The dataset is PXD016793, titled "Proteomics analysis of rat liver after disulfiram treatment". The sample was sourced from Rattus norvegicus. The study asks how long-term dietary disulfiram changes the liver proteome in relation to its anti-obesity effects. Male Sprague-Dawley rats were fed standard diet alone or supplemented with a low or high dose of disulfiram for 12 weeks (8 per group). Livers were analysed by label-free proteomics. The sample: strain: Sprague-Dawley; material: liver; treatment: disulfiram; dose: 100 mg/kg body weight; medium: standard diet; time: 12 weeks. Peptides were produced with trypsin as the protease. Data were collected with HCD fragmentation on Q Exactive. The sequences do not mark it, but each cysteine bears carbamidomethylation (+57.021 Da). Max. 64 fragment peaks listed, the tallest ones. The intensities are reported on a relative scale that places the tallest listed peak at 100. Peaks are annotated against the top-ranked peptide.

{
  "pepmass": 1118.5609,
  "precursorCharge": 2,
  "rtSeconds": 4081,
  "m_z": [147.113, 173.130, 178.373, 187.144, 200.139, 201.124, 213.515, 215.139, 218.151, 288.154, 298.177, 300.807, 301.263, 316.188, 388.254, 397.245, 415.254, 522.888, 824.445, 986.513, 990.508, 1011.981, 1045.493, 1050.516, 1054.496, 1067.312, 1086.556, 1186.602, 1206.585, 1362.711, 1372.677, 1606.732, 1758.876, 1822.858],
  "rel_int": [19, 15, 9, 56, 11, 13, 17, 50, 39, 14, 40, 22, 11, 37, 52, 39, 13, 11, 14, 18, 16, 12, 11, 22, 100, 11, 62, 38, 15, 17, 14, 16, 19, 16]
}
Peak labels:
- 147.113: y1
- 218.151: y2
- 388.254: y4
- 1050.516: y10
- 1362.711: y13
- 215.139: b2
- 316.188: b3
- 415.254: b4
- 1186.602: b11
- 1045.493: b20 2+
- 200.139: y2-H2O
- 201.124: y2-NH3
- 986.513: y10-CH4SO
- 298.177: b3-H2O
- 397.245: b4-H2O
- 187.144: a2
- 1086.556: p-CH4SO 2+
- 288.154: TVS internal
Top hit: TITVSQDEGVRPSTTM(ox)EGLAK
Confidence in the match: 0.90
Runners-up: none in contention
Elemental formula: C92H158N26O36S
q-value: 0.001